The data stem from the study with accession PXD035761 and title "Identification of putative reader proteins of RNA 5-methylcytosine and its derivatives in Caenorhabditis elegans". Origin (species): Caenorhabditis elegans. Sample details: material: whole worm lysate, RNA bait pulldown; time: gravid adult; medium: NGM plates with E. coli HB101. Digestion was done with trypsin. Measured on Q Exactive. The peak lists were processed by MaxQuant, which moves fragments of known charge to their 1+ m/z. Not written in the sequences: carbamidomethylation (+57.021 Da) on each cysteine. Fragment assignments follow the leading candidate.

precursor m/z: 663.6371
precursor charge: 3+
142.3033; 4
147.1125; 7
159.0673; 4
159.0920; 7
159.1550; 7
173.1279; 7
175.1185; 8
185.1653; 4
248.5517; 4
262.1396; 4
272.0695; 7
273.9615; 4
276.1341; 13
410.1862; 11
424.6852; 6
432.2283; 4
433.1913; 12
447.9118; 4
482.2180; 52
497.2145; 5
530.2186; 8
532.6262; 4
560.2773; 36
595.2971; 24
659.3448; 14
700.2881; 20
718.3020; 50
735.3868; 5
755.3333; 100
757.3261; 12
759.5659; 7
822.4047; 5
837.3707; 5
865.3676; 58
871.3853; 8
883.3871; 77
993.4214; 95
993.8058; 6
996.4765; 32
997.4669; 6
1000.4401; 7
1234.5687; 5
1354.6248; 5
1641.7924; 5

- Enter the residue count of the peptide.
  Residue count: 15.

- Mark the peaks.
  175.1185 y1
482.2180 y3
595.2971 y4
755.3333 y5
883.3871 y6
996.4765 y7
530.2186 b4
718.3020 b6
865.3676 b7
433.1913 b7(2+)
993.4214 b8
497.2145 b8(2+)
1234.5687 b10
700.2881 b6-H2O
837.3707 a7
276.1341 int(FQ)

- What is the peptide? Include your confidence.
  EREDTSFQLQCIFCR, 0.99

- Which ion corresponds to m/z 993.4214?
  It is b8 at m/z 993.4214: the first 8 residues (EREDTSFQ), charge 1+.

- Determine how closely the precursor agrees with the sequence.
  m/z (calc) = 663.6366; error = +0.7 ppm.